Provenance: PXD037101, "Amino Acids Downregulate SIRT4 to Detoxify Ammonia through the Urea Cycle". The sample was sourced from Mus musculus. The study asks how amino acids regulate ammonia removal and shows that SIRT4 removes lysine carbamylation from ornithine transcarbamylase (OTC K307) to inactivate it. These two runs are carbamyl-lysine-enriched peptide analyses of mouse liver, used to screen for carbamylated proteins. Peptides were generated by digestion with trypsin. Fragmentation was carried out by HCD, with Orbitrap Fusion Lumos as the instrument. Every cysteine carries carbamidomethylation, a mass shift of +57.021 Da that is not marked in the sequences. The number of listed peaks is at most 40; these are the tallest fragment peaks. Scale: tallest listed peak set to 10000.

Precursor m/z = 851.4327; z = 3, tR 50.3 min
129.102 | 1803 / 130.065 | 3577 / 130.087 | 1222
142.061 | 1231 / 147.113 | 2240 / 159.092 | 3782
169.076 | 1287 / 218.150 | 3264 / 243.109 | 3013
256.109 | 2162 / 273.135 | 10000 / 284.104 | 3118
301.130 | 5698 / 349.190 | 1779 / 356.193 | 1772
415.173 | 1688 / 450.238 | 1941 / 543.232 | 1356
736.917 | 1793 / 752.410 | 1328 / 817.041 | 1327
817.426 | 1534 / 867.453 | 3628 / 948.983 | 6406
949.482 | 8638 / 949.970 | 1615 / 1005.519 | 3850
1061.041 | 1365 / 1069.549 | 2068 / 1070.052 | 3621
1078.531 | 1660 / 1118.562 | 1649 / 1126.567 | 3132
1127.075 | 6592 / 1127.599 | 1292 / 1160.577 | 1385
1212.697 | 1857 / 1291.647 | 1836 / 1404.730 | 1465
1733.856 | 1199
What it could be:
1. NWNQLYTEVLGRPTTLSETMAK	0.99
Calculated mass: 2551.2741 Da | Mass error: +0.9 ppm | Matched intensity: 80% | Backbone bonds with an ion: 13 of 21 | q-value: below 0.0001 | Source protein: UDP-glucuronosyltransferase (Ugt2b34, Q8K154) | Residues: 234-255 | Precursor neutral mass: 2551.276 Da | Order not fixed by the main ion series: N1-W2, T7-E8, G11-R12, P13-E18
Identified fragments: 129.10 is y_1-H2O, 130.09 is y_1-NH3, 147.11 is y_1, 159.09 is imm(W), 218.15 is y_2, 243.11 is internal NQ, 273.14 is a_2, 284.10 is b_2-NH3, 301.13 is b_2, 349.19 is y_3, 356.19 is internal NQL, 415.17 is b_3, 450.24 is y_4, 543.23 is b_4, 752.41 is y_14^2, 867.45 is y_16^2, 948.98 is y_17^2, 949.48 is y_17^2 13C, 1005.52 is y_18^2, 1061.04 is y_19-NH3^2, 1069.55 is y_19^2, 1070.05 is y_19^2 13C, 1078.53 is y_10, 1126.57 is y_20^2, 1127.08 is y_20^2 13C, 1291.65 is y_12, 1404.73 is y_13